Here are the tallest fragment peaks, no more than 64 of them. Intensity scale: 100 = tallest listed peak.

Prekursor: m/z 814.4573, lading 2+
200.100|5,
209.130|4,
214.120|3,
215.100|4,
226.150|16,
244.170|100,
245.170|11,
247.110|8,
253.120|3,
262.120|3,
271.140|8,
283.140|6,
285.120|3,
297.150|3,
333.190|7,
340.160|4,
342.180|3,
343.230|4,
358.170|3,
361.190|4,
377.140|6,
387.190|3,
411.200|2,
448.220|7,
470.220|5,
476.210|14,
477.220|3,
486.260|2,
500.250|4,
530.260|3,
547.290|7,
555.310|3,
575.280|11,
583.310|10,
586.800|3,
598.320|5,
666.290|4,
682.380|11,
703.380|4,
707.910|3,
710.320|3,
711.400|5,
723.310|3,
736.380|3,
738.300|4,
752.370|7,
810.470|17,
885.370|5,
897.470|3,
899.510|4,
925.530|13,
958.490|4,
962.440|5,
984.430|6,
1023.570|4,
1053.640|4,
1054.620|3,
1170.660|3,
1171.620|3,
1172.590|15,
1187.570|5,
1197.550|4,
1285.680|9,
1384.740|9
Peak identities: {"y2 +PK": 244.170, "y3 +V": 343.230, "y9": 925.530, "y10 +K": 1053.640, "b2 +VD": 215.100, "b5 +FGG": 476.210, "b6 +V": 575.280, "b7 +K": 703.380, "b9 +PV": 899.510, "b12 +GSE": 1172.590, "b12^2": 586.800, "b13 +L": 1285.680, "b14 +V": 1384.740, "y7-H2O": 711.400, "y8-H2O": 810.470, "a5": 448.220, "GGV internal": 214.120, "FGG internal": 262.120, "PVGSE internal": 470.220, "PVGSEL internal": 583.310}
Candidate: VDFGGVKPVGSELVPK [99%]
Molecular formula: C75H122N18O22
Matched intensity: 54%
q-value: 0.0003
Taxon: Rattus norvegicus

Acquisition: The sample derives from Rattus norvegicus. For digestion, trypsin was used. Instrument of acquisition: Q Exactive HF-X.